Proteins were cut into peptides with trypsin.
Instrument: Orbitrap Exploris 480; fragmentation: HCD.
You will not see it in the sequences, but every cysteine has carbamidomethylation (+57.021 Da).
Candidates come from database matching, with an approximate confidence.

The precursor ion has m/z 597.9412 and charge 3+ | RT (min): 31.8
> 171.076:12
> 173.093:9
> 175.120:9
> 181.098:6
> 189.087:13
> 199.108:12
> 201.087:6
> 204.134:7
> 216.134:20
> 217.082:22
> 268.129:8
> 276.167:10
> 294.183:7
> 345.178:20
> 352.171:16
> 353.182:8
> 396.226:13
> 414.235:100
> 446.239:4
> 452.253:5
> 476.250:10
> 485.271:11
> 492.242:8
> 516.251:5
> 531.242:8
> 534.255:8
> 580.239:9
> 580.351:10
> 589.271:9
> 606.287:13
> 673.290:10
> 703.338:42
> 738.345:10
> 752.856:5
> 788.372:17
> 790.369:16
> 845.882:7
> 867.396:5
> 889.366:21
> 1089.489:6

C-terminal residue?
Arginine (R)

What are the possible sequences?
TDATDRNDLSPNSETR - 0.99

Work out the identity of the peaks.
175.12 = y1+, 276.17 = y2+, 492.24 = y4+, 606.29 = y5+, 703.34 = y6+, 352.17 = y6++, 790.37 = y7+, 752.86 = y13++, 788.37 = y14++, 845.88 = y15++, 217.08 = b2+, 889.37 = b8+, 1089.49 = b10+, 189.09 = a2+

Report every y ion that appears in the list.
y1, y2, y4, y5, y6, y7, y13, y14 and y15.